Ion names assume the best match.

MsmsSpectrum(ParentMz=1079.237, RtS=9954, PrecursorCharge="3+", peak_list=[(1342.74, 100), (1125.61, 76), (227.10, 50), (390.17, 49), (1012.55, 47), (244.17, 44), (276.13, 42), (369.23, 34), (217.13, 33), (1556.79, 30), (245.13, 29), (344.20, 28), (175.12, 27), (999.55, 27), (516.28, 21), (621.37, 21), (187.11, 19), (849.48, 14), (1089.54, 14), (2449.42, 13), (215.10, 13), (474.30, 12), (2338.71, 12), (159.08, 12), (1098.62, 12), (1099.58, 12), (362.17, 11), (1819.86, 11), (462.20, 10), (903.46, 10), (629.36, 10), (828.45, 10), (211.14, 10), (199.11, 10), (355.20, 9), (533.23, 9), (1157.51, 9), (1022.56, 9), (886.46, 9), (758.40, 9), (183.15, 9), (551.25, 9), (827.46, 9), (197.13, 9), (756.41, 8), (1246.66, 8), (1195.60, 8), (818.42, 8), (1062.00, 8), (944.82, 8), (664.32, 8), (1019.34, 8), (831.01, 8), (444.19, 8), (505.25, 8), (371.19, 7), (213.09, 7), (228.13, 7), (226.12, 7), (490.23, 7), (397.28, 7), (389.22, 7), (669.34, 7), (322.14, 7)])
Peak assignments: 244.17 = y2+, 516.28 = y5+, 629.36 = y6+, 758.40 = y7+, 886.46 = y8+, 999.55 = y9+, 1098.62 = y10+, 1342.74 = y12+, 159.08 = b2+, 551.25 = b6+, 355.20 = y3-NH3+, 371.19 = y7-NH3++, 462.20 = b5-H2O+, 533.23 = b6-H2O+, 903.46 = b10-H2O+, 344.20 = internal-PFV, 390.17 = internal-PEY
Proposed peptide: SAASYALGSISVGNLPEYLPFVLQEISGQPK 90%
Modified residues: none; Explained intensity: 34%; Bond coverage: 10 of 30; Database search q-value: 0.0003; Stretches of unproven order: S1-A2, A3-A6, L7-L19, P20-F21, S27-Q29, P30-K31

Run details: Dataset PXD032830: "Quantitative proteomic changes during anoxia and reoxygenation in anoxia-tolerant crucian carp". The sample: organism: Carassius carassius. Proteins were proteolysed with trypsin. Data acquired on Q Exactive.